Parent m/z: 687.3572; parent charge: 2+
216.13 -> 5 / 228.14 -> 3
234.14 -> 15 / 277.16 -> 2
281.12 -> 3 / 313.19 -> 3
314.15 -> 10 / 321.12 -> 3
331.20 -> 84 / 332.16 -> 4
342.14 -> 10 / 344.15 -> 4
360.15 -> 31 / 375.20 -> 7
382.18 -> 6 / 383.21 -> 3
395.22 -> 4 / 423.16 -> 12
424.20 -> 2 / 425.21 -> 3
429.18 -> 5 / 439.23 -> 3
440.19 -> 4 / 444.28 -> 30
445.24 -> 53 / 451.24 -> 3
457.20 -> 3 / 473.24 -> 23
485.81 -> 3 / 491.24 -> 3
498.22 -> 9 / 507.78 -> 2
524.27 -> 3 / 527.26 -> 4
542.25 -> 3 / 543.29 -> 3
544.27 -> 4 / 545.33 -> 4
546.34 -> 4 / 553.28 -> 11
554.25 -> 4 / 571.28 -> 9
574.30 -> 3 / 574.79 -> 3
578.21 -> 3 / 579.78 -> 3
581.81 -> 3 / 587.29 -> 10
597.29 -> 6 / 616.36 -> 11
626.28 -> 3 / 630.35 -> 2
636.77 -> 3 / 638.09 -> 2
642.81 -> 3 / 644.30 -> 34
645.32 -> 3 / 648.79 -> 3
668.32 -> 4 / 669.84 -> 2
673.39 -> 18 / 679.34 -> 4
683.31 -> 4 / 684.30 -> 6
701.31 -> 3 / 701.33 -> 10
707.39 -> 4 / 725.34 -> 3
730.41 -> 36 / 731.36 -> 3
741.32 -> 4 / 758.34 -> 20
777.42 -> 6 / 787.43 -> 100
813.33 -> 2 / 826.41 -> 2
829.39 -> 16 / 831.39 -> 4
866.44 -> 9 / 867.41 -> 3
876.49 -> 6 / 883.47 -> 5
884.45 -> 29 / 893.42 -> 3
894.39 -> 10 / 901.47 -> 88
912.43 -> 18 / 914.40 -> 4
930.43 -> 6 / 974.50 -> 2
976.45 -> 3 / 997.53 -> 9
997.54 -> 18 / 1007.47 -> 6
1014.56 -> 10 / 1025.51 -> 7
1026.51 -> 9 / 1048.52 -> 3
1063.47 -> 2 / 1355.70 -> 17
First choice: DPGDIVAPTYLGR (confidence 0.90)
Mods: none | Monoisotopic mass: 1372.6987 Da | Bonds covered: 4 of 12 | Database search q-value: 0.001 | Organism: Caulobacter vibrioides
Interpreted peaks: 777.42 (y7), 876.49 (y8), 498.22 (b5), 597.29 (b6), 668.32 (b7), 866.44 (b9)

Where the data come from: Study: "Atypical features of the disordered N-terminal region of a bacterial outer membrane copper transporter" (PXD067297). The sample comes from Caulobacter vibrioides NA1000. Recorded for this sample: strain: NA1000; medium: PYE. Protease used: trypsin. Measured on timsTOF Pro.